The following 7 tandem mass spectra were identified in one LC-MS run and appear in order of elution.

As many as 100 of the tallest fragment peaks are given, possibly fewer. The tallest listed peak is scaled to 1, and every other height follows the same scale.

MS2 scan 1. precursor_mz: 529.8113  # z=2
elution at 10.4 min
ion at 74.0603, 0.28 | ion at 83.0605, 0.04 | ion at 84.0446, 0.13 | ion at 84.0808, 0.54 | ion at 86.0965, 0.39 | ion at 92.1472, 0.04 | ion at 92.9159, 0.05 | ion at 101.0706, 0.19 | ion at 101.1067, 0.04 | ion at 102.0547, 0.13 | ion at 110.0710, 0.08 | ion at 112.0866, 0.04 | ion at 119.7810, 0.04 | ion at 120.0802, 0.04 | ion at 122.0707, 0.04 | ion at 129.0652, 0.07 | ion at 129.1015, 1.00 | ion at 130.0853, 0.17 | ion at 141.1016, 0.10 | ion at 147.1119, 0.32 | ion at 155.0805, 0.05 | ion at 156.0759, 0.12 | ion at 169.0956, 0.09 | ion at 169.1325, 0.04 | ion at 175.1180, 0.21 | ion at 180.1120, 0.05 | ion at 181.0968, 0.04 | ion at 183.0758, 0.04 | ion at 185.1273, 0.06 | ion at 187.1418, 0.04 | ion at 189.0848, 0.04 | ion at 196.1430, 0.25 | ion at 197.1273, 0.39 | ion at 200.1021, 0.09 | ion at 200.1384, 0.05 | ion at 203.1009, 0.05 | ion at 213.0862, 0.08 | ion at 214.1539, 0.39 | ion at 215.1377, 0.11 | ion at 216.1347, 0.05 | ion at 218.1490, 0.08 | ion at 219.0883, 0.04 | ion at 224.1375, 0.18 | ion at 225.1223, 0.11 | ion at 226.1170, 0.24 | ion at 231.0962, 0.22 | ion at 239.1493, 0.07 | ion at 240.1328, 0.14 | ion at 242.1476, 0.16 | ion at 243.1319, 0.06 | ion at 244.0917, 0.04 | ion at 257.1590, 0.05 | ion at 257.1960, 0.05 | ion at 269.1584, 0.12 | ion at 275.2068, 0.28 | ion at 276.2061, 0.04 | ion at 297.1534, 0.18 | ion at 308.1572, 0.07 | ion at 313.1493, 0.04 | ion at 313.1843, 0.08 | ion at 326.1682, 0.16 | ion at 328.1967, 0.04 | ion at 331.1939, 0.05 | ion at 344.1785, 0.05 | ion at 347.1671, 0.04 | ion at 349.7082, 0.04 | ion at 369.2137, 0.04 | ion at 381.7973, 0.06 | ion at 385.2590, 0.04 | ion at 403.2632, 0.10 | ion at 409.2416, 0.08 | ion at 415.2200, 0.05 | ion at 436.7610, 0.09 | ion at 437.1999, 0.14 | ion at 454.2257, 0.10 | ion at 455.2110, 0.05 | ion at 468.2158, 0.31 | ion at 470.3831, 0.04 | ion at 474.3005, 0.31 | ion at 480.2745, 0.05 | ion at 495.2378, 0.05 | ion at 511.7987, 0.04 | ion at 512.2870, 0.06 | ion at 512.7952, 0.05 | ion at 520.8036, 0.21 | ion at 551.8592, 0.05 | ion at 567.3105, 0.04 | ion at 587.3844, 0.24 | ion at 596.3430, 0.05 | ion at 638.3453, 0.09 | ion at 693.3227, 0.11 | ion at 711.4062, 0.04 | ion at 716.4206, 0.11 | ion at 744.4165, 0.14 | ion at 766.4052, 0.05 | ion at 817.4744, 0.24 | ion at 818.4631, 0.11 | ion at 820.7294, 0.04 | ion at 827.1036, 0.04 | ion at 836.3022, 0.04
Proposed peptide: QLTEIAQKK - very strong
Cleavages seen: 7 of 8
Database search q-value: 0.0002
From protein: Large ribosomal subunit protein uL11 (rplK, A0A0K2G9T3)
Identified fragments: 147.11 = y1 +K, 275.21 = y2 +K, 403.26 = y3 +Q, 474.30 = y4 +A, 587.38 = y5 +I, 716.42 = y6 +E, 817.47 = y7 +T, 409.24 = y7++, 242.15 = b2 +QL, 129.10 = y1-H2O, 130.09 = y1-NH3, 257.20 = y2-H2O, 349.71 = y6-H2O++, 224.14 = b2-H2O, 225.12 = b2-NH3, 326.17 = b3-NH3, 454.23 = b4-H2O, 455.21 = b4-NH3, 567.31 = b5-H2O, 638.35 = b6-H2O, 766.41 = b7-H2O, 101.07 = a1, 214.15 = a2, 520.80 = precursor-H2O++, 313.18 = int(IAQ), 328.20 = int(AQK), 344.18 = int(LTE), 74.06 = T immonium, 84.04 = E-H2O immonium, 84.08 = K-NH3 immonium, 86.10 = L/I immonium, 101.11 = K immonium, 102.05 = E immonium

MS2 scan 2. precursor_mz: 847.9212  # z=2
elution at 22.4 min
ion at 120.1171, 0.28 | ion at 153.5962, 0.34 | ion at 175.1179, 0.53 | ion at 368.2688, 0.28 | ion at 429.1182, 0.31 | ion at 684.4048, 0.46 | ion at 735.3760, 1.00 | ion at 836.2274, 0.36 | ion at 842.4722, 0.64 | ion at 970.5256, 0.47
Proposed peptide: SAAEQTHQASPEVIAR - strong
Cleavages seen: 4 of 15
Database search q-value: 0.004
From protein: D-xylulose 5-phosphate/D-fructose 6-phosphate phosphoketolase (NITMOv2_3892, A0A0K2GHE8)
Identified fragments: 175.12 = y1 +R, 684.40 = y6, 842.47 = y8 +AS, 970.53 = y9 +Q

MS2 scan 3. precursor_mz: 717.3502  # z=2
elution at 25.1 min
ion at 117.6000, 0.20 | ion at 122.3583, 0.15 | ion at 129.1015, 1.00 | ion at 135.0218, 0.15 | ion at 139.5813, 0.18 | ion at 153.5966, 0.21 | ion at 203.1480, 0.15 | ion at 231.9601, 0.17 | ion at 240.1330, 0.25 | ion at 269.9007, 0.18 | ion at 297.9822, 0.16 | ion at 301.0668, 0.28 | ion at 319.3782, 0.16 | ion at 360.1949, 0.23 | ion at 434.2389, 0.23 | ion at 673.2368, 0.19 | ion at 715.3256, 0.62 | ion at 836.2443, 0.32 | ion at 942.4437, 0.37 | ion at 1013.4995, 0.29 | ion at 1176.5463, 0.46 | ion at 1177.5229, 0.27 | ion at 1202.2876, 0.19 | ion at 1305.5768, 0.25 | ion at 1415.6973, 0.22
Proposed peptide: KEYAGGLPEENAR - strong
Cleavages seen: 4 of 12
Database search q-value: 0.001
From protein: Anthranilate phosphoribosyltransferase (trpD, A0A0K2GCM4)
Identified fragments: 360.19 = y3 +NAR, 715.33 = y6 +PEE, 1013.50 = y10, 1176.55 = y11 +Y, 240.13 = b2-H2O

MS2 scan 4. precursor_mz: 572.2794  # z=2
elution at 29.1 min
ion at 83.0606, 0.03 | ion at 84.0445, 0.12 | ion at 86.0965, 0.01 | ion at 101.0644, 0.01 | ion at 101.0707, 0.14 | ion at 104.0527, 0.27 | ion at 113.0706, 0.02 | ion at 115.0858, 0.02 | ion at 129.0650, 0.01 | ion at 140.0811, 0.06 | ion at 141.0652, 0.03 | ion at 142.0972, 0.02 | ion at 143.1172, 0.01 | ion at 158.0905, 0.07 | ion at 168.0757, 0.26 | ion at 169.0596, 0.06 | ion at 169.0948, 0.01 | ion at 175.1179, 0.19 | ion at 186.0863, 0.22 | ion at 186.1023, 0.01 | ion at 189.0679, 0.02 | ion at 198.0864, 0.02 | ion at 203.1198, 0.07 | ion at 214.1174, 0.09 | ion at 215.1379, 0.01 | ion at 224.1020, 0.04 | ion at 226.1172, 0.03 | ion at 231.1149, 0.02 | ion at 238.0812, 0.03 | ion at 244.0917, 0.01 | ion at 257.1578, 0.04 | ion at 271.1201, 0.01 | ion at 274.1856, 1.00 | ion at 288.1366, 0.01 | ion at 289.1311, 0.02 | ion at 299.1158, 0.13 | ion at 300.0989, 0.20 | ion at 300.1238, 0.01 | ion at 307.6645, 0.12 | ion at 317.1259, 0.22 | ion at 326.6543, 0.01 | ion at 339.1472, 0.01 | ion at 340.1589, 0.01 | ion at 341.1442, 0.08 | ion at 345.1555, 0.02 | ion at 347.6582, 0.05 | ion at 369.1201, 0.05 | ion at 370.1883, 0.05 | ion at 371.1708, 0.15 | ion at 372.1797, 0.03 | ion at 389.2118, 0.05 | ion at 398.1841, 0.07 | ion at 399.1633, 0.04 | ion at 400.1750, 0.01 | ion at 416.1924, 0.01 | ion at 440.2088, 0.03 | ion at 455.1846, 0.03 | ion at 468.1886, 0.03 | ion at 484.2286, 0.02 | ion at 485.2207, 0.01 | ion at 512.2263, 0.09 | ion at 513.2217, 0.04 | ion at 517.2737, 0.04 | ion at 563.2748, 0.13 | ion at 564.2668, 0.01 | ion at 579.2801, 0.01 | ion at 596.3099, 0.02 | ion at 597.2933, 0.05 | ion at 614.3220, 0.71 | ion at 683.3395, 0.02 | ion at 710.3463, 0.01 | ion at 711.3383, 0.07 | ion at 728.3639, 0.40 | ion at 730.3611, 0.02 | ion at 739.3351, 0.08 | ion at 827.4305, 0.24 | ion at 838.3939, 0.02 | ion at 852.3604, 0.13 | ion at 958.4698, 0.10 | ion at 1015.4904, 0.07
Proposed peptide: QGMVNPQDVR - very strong
Cleavages seen: 9 of 9
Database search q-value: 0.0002
From protein: Cysteine desulfurase IscS (iscS, A0A0K2GIC1)
Identified fragments: 175.12 = y1 +R, 274.19 = y2 +V, 389.21 = y3 +D, 517.27 = y4 +Q, 614.32 = y5 +P, 307.66 = y5++, 728.36 = y6 +N, 827.43 = y7 +V, 958.47 = y8 +M, 1015.49 = y9 +G, 186.09 = b2 +QG, 317.13 = b3 +M, 416.19 = b4 +V, 257.16 = y2-NH3, 596.31 = y5-H2O, 597.29 = y5-NH3, 710.35 = y6-H2O, 711.34 = y6-NH3, 168.08 = b2-H2O, 169.06 = b2-NH3, 299.12 = b3-H2O, 300.10 = b3-NH3, 398.18 = b4-H2O, 399.16 = b4-NH3, 512.23 = b5-H2O, 852.36 = b8-H2O, 101.07 = a1, 158.09 = a2, 289.13 = a3, 563.27 = precursor-H2O++, 189.07 = int(GM), 203.12 = int(MV-CO), 214.12 = int(VN), 226.12 = int(PQ), 231.11 = int(MV), 244.09 = int(QD), 288.14 = int(GMV), 340.16 = int(NPQ), 341.14 = int(PQD), 345.16 = int(MVN), 440.21 = int(PQDV), 455.18 = int(NPQD), 84.04 = Q-NH3 immonium, 104.05 = M immonium

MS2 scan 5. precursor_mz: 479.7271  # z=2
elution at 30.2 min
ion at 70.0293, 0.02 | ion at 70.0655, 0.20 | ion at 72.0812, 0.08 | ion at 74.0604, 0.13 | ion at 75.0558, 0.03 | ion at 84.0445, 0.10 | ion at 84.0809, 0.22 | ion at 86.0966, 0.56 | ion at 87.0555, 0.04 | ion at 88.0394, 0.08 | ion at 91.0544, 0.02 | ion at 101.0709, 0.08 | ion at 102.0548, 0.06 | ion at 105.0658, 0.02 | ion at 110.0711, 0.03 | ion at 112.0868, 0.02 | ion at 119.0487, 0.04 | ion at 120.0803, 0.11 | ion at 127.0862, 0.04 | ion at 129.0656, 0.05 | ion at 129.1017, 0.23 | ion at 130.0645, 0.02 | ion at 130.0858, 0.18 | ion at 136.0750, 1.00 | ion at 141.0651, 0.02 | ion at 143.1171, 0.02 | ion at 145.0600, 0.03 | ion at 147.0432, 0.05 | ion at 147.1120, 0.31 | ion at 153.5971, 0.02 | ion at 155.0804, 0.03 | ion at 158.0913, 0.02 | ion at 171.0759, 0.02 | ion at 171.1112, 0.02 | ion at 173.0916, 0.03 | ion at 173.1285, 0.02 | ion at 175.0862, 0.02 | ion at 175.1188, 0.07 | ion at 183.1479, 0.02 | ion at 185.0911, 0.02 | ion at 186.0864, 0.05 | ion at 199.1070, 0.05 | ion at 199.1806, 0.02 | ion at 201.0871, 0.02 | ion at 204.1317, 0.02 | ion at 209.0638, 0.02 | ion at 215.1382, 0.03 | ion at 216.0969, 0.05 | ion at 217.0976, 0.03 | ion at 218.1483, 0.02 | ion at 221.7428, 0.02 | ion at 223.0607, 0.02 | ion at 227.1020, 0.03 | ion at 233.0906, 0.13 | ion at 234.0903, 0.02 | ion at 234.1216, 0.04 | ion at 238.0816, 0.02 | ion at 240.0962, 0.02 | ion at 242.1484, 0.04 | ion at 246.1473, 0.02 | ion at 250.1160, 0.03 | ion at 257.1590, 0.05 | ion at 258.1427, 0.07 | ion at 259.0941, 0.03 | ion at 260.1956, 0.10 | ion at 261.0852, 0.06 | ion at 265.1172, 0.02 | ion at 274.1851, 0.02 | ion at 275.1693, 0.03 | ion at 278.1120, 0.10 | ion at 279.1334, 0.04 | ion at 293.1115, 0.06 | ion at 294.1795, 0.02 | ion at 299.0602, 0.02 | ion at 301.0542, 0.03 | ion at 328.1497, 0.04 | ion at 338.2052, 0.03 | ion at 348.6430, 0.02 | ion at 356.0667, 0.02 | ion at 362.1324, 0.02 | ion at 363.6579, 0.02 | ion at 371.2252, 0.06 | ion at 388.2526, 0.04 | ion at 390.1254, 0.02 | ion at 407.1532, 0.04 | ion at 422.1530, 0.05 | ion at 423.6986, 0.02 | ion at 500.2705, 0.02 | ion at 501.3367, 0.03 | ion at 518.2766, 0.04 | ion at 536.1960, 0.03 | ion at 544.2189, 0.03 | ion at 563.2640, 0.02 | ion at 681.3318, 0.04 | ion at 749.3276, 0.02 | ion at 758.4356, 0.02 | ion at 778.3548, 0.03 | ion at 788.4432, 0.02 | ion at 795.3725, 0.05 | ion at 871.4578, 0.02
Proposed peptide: YNYEEIK - very strong
Cleavages seen: 5 of 6
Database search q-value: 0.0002
From protein: Threonine synthase (thrC, A0A0K2GD70)
Identified fragments: 147.11 = y1 +K, 260.20 = y2 +I, 518.28 = y4 +EE, 681.33 = y5 +Y, 795.37 = y6 +N, 278.11 = b2 +YN, 129.10 = y1-H2O, 130.09 = y1-NH3, 371.23 = y3-H2O, 500.27 = y4-H2O, 778.35 = y6-NH3, 261.09 = b2-NH3, 250.12 = a2, 265.12 = int(YE-CO), 293.11 = int(YE), 407.15 = int(NYE), 422.15 = int(YEE), 536.20 = int(NYEE), 84.04 = E-H2O immonium, 84.08 = K-NH3 immonium, 86.10 = L/I immonium, 87.06 = N immonium, 102.05 = E immonium, 136.08 = Y immonium

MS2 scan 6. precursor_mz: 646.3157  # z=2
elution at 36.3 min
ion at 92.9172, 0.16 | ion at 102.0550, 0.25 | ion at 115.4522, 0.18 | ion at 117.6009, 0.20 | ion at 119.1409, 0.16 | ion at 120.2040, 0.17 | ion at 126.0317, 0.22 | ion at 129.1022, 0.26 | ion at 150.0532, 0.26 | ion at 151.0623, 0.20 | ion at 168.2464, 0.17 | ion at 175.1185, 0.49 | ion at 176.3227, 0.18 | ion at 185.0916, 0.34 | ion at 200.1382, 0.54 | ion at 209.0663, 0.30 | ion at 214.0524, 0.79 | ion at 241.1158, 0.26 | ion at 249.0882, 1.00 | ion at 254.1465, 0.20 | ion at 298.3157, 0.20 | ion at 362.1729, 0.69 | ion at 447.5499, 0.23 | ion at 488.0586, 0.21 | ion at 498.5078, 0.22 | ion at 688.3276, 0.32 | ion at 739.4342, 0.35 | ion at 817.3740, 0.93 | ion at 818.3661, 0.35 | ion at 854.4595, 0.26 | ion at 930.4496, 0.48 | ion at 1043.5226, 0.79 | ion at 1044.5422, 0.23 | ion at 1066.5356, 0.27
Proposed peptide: TM[Oxidation]LIEQAENAR - very strong
Cleavages seen: 5 of 10
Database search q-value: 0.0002
From protein: DNA polymerase I (polA, A0A0K2GIU7)
Identified fragments: 175.12 = y1 +R, 688.33 = y6, 817.37 = y7 +E, 930.45 = y8 +I, 1043.52 = y9 +L, 249.09 = b2 +TM[Oxidation], 362.17 = b3 +L, 185.09 = b2-CH4SO, 102.06 = E immonium

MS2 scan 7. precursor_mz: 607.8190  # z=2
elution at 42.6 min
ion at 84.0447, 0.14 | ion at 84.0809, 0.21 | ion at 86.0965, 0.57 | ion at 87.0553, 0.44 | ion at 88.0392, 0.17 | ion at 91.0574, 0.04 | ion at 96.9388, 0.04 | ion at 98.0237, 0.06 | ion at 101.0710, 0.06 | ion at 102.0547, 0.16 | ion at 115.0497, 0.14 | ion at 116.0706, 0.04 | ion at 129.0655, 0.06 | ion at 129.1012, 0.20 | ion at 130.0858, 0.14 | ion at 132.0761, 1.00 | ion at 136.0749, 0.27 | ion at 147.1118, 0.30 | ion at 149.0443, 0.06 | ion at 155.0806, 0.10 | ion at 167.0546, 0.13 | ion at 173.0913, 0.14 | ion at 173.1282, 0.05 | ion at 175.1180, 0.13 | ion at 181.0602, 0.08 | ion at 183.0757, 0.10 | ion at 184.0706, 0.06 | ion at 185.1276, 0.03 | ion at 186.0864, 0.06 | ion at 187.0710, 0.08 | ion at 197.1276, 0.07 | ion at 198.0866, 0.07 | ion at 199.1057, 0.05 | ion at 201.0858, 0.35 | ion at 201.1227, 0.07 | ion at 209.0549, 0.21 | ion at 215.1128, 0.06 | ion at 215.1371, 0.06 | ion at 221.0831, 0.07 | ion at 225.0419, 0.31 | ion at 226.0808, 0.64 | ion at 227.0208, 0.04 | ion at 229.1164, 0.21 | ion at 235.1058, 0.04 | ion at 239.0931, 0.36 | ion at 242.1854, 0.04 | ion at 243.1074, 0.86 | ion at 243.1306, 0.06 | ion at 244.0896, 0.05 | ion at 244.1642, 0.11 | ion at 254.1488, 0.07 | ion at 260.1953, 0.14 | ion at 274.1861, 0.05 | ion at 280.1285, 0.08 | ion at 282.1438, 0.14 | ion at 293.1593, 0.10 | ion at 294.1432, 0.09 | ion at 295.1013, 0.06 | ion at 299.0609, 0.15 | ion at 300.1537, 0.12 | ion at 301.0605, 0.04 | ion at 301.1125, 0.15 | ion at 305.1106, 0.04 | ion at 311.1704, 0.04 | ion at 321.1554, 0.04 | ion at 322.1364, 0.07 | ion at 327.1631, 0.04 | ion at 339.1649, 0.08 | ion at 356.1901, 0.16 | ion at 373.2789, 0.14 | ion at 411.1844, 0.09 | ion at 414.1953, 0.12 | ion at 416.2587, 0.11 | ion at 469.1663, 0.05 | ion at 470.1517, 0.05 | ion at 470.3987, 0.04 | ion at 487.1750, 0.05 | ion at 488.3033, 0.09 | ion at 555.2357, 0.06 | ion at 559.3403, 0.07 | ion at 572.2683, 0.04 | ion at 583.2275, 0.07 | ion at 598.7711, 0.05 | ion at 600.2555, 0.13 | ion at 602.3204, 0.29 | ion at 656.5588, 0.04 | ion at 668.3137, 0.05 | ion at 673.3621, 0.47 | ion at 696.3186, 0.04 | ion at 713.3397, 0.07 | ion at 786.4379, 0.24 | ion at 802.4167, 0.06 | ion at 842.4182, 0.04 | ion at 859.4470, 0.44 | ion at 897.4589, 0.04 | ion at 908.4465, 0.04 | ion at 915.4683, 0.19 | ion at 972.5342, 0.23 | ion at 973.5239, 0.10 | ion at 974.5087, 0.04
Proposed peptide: NQLGENADLLK - very strong
Cleavages seen: 7 of 10
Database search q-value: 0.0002
From protein: Elongation factor P (efp, A0A0K2GC09)
Identified fragments: 147.11 = y1 +K, 260.20 = y2 +L, 373.28 = y3 +L, 488.30 = y4 +D, 559.34 = y5 +A, 859.45 = y8 +GEN, 972.53 = y9 +L, 243.11 = b2 +NQ, 356.19 = b3 +L, 129.10 = y1-H2O, 130.09 = y1-NH3, 242.19 = y2-H2O, 842.42 = y8-NH3, 226.08 = b2-NH3, 339.16 = b3-NH3, 87.06 = a1, 215.11 = a2, 282.14 = int(LGE-H2O), 300.15 = int(LGE), 301.11 = int(GEN), 414.20 = int(LGEN), 84.04 = E-H2O immonium, 84.08 = K-NH3 immonium, 86.10 = L/I immonium, 88.04 = D immonium, 101.07 = Q immonium, 102.05 = E immonium

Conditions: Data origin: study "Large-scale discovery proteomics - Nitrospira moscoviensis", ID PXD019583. Source species: Nitrospira moscoviensis. Recorded for this sample: run type: fraction series; strain: M-1; genome: NZ_CP011801.1; material: cells; medium: NOB mineral salts medium with nitrite; setting: membrane bioreactor, steady state; extract: soluble protein fraction, high pH reversed-phase fractionated; fraction: high pH fraction 2. Enzyme: trypsin. Data were collected on Q Exactive.